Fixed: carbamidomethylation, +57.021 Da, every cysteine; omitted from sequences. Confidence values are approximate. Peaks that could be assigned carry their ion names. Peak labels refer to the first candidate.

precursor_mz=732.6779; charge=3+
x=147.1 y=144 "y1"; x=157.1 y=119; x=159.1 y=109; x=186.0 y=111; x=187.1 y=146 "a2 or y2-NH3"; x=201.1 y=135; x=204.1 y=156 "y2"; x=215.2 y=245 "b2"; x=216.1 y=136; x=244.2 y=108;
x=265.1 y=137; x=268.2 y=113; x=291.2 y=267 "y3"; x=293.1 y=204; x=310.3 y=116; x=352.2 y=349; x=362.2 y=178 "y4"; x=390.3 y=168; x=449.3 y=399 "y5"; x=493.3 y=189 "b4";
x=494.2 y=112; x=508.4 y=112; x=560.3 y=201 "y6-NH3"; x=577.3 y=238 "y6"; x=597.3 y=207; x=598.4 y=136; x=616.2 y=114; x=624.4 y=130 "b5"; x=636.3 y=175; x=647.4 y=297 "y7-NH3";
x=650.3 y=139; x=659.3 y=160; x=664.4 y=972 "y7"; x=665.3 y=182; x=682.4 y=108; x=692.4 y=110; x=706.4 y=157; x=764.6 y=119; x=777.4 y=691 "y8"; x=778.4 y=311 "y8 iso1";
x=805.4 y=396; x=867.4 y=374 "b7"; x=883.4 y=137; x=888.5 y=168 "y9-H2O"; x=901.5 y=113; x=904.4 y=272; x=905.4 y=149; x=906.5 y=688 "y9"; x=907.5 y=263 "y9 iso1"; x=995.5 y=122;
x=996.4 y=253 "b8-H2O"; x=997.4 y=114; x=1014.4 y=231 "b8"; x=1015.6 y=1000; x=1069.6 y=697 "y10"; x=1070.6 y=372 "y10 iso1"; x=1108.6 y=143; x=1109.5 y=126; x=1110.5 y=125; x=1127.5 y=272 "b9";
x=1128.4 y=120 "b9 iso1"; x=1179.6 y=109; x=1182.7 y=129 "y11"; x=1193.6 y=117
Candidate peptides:
1. ITYDMQDFLYELSQSASGK 0.99
PTMs: none; Calculated monoisotopic mass: 2195.0093 Da; Intensity explained: 55%; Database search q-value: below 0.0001; Taxon: Nitrosopumilus maritimus; Neutral mass: 2195.012 Da; Order not fixed by the main ion series: I1-T2, Y3-D4, Q6-D7

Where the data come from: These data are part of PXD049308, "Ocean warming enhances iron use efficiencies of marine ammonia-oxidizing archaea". The biological material was derived from Nitrosopumilus maritimus SCM1. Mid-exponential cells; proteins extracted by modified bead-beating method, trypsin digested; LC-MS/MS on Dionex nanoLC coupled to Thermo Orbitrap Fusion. The sample: strain: SCM1; material: whole cells; medium: trace metal clean medium with 1 mM ammonia. The proteins had been digested by trypsin. The data come from Orbitrap Fusion. MS2 resolution: low (0.5 m/z tolerance).